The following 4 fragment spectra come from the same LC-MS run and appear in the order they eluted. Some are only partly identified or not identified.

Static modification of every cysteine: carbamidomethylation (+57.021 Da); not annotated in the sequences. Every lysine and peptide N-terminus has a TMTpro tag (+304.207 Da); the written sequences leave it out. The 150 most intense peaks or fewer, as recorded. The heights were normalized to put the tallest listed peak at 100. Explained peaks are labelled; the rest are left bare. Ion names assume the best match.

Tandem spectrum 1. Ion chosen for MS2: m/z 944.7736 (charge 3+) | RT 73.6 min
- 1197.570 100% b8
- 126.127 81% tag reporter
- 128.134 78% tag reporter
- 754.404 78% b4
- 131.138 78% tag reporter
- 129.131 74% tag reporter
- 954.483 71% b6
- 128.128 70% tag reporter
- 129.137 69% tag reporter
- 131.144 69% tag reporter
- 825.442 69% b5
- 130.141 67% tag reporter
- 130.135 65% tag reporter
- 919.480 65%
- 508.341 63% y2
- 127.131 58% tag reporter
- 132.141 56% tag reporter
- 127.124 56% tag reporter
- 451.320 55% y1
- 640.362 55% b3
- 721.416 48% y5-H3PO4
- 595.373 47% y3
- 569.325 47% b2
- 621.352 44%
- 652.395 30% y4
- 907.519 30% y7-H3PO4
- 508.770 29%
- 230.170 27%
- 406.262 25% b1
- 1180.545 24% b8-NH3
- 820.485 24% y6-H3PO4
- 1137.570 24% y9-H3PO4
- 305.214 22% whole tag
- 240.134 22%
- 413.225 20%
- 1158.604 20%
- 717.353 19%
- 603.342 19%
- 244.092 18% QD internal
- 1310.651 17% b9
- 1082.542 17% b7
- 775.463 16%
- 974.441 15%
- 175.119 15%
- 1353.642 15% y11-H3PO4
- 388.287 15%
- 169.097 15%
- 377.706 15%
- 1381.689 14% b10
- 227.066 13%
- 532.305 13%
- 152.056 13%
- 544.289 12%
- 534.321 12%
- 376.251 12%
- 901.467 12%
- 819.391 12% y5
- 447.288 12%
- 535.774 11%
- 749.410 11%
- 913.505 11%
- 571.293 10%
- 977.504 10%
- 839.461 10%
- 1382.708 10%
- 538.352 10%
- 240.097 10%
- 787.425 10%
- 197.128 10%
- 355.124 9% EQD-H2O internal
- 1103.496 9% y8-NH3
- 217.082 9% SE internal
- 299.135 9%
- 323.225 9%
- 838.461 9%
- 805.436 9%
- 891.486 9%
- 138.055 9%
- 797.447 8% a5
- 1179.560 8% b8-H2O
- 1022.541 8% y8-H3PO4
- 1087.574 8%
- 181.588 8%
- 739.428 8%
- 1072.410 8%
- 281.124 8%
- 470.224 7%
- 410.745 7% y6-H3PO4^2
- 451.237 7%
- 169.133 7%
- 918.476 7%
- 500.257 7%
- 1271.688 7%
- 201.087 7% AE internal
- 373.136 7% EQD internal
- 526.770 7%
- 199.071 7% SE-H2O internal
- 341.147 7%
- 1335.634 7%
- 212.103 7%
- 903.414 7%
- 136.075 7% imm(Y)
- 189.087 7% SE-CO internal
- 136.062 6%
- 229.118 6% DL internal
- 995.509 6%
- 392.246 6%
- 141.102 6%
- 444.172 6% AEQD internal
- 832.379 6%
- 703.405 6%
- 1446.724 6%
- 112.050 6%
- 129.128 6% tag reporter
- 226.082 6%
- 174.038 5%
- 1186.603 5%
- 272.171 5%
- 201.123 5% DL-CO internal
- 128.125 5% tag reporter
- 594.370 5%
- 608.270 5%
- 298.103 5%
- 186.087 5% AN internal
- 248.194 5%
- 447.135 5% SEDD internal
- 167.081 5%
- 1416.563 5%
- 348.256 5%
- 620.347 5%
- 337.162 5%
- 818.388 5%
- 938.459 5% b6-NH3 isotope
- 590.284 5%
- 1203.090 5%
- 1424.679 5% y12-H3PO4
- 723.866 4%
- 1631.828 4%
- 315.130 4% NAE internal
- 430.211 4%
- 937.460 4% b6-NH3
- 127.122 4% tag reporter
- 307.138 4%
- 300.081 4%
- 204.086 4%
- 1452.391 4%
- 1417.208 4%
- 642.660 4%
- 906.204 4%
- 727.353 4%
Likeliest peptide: TYANAEQDLASEDDSVS[+79.9663]GSGK
Confidence in the match: 99%
Chemical formula: C102[13C]14H185N26[15N]4O49P; Bonds covered: 15 of 20; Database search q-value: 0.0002; Protein: Multidrug resistance-associated protein 1 (Abcc1, O35379); Order taken from the database: S11-V16

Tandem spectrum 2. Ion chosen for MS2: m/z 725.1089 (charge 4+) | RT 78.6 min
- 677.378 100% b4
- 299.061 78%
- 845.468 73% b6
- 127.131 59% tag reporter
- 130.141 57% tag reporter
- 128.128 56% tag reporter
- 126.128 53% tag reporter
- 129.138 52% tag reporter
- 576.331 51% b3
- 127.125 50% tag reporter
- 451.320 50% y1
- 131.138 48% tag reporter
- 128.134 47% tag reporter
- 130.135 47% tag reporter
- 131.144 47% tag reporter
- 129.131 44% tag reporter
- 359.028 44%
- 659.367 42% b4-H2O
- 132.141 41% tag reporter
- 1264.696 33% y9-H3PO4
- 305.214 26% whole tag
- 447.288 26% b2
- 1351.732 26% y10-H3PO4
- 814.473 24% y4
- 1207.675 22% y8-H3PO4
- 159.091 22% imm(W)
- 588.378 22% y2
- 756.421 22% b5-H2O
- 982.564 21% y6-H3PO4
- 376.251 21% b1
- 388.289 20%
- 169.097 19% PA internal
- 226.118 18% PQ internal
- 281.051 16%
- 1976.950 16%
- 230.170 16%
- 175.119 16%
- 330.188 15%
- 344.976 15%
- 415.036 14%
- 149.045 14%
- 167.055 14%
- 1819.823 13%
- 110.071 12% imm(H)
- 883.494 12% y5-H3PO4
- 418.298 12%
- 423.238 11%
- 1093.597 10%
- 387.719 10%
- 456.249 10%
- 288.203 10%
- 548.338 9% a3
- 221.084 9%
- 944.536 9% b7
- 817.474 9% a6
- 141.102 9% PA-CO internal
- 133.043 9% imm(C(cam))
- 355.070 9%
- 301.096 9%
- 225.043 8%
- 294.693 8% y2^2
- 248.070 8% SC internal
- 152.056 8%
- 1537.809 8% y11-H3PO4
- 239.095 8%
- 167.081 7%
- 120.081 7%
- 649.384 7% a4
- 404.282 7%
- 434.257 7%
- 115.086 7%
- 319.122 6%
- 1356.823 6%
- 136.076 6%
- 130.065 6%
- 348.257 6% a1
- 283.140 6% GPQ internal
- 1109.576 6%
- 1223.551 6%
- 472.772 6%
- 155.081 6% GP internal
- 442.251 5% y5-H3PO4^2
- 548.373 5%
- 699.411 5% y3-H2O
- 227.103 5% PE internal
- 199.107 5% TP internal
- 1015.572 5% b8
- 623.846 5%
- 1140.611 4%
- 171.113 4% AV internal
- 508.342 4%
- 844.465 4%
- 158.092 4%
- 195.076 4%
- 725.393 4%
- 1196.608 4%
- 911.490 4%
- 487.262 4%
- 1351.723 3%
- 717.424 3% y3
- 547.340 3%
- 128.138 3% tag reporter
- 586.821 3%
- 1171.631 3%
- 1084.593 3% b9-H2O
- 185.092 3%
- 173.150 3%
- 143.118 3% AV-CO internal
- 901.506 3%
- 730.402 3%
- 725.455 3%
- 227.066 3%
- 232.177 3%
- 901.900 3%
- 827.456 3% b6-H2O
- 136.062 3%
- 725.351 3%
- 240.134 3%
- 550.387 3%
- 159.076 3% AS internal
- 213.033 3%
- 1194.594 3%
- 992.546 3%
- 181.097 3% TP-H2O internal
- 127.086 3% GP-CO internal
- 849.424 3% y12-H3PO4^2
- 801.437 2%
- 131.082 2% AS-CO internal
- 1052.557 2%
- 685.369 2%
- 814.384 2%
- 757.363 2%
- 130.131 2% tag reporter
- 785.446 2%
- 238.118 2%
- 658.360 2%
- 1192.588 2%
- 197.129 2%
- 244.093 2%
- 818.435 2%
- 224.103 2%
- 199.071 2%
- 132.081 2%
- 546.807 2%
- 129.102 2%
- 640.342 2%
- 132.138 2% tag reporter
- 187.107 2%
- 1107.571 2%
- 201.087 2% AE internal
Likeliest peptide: AAETPAVASCWSGPQVS[+79.9663]PEHK
Confidence in the match: 99%
Chemical formula: C111[13C]14H196N29[15N]4O41PS; Bonds covered: 11 of 20; Protein: Serine/arginine repetitive matrix protein 2 (Srrm2, Q8BTI8); Order taken from the database: P5-A6, S9-S17

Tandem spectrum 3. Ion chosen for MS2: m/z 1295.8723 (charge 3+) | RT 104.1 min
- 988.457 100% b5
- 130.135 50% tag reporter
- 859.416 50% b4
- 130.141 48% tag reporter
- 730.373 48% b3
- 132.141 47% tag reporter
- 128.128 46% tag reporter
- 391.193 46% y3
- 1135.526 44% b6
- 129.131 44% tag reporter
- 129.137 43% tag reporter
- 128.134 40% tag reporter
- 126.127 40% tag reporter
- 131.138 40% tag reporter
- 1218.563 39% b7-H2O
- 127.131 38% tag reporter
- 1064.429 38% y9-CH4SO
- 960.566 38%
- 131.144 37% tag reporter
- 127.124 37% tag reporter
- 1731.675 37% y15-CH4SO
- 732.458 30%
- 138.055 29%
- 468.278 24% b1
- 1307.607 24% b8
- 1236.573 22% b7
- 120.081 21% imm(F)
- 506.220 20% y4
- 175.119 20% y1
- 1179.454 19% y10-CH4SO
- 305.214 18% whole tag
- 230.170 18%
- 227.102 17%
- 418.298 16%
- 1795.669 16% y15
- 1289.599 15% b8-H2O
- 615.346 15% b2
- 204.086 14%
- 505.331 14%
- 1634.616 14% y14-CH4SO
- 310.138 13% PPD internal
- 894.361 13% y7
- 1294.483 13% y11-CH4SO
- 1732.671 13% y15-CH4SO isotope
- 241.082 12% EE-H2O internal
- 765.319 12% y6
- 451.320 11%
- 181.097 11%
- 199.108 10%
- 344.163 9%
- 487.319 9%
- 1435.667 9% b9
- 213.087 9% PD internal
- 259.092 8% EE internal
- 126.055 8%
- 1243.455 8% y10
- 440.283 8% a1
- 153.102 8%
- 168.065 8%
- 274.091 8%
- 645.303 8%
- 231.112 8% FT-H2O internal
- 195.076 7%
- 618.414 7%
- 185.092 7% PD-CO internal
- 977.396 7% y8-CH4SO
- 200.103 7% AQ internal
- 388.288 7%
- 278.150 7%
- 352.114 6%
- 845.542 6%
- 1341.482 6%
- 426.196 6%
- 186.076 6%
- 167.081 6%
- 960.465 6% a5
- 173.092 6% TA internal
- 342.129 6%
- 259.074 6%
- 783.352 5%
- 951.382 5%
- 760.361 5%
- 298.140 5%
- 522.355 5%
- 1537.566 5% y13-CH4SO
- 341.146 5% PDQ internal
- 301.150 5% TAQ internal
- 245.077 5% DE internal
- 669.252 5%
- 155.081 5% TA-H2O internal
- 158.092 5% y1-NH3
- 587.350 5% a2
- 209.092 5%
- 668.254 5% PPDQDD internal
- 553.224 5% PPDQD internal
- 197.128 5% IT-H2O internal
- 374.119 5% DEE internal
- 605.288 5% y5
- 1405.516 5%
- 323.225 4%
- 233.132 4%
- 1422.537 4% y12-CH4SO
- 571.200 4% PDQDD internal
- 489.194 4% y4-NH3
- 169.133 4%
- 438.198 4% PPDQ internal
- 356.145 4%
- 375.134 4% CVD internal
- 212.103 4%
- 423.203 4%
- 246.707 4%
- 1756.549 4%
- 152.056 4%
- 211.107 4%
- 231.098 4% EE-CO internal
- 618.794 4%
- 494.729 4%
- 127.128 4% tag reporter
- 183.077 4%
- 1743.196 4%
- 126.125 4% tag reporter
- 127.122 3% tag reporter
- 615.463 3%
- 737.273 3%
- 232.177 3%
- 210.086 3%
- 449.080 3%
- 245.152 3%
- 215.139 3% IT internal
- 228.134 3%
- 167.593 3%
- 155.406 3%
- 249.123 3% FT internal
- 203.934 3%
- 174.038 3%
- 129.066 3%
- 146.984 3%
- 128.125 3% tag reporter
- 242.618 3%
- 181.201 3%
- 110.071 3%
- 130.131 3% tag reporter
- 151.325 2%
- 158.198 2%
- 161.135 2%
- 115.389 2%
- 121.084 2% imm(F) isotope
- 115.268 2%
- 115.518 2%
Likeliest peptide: YFDEEFTAQM[+15.9949]ITIT[+79.9663]PPDQDDSM[+15.9949]ECVDSER
Confidence in the match: 80%
Competing matches: YFDEEFTAQM[+15.9949]IT[+79.9663]ITPPDQDDSM[+15.9949]ECVDSER (15%)
Protein: RAC-alpha serine/threonine-protein kinase (Akt1, P31750)

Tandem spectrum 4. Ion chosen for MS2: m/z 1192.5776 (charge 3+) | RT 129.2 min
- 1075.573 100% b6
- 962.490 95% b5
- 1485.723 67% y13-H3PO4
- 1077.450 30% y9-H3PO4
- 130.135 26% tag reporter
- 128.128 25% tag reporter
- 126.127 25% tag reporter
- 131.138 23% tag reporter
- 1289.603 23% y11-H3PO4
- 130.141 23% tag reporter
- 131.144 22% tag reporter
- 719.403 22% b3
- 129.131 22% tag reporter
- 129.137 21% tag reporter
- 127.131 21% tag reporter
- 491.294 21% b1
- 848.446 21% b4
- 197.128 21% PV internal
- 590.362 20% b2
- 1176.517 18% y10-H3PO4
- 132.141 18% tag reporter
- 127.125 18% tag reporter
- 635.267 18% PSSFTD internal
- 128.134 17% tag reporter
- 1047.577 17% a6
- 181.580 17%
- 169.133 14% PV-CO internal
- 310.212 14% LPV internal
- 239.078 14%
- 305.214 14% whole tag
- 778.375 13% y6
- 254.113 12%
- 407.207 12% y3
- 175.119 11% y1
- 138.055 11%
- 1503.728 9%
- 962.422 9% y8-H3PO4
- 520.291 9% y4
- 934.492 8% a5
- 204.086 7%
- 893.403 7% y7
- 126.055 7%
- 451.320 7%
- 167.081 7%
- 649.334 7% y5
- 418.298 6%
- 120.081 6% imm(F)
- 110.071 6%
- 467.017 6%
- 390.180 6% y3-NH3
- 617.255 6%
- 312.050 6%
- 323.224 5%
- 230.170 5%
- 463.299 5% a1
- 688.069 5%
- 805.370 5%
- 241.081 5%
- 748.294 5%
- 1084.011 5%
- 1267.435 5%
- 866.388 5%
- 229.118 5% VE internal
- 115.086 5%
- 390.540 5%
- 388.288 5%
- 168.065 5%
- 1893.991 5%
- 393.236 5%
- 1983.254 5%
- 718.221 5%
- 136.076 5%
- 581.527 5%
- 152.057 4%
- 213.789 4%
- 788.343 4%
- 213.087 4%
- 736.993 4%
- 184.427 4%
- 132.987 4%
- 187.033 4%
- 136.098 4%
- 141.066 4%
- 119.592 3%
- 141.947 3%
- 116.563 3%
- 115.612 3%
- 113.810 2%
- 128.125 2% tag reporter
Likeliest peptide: WVEENIPSSFTDVALPVLVDS[+79.9663]DEEIMTR
Confidence in the match: 99%
Chemical formula: C149[13C]7H245N34[15N]2O55PS; Bonds covered: 12 of 27; Protein: Transmembrane protein 87B (Tmem87b, Q8BKU8); Order taken from the database: P7-S21, M26-T27

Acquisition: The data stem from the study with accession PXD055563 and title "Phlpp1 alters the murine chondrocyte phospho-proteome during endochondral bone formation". The origin of the sample is Mus musculus. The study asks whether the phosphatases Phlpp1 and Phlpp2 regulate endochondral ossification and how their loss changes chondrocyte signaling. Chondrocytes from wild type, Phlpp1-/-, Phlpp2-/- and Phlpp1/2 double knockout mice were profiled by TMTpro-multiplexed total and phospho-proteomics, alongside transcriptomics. Sample details: material: chondrocytes; extract: phosphopeptide enriched (Fe-NTA); fraction: 09. Proteolysis was carried out with trypsin. MS used: Orbitrap Fusion Lumos.